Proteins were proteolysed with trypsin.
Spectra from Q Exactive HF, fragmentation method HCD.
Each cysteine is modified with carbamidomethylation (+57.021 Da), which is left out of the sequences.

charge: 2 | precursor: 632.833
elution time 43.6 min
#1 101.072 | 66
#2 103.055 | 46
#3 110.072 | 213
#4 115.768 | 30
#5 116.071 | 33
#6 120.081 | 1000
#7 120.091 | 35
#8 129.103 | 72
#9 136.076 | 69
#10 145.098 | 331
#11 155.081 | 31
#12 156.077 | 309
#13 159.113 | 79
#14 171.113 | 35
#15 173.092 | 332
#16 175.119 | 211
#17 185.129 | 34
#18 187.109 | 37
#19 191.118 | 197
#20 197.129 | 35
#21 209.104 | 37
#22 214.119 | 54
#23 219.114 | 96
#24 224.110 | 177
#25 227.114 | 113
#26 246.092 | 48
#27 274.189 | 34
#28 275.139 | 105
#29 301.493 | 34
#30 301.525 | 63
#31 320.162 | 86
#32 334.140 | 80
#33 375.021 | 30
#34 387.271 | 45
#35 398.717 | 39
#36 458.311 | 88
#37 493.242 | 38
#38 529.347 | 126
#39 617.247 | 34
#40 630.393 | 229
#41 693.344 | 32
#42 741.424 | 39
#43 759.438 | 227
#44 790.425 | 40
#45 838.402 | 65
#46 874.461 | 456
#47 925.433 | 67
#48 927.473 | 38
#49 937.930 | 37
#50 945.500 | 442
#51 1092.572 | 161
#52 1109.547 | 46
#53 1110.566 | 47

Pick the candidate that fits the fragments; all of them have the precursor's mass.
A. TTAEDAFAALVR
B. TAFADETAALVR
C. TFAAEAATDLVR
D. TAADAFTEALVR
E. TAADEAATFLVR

Choose B, TAFADETAALVR.

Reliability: 0.99
Identified fragments: 120.081 imm F | 145.098 a2 | 155.081 b2-H2O | 173.092 b2 | 175.119 y1 | 185.129 internal AL | 191.118 internal AF-CO | 219.114 internal AF | 274.189 y2 | 320.162 b3 | 334.140 internal FAD | 387.271 y3 | 458.311 y4 | 529.347 y5 | 630.393 y6 | 741.424 y7-H2O | 759.438 y7 | 874.461 y8 | 945.500 y9 | 1092.572 y10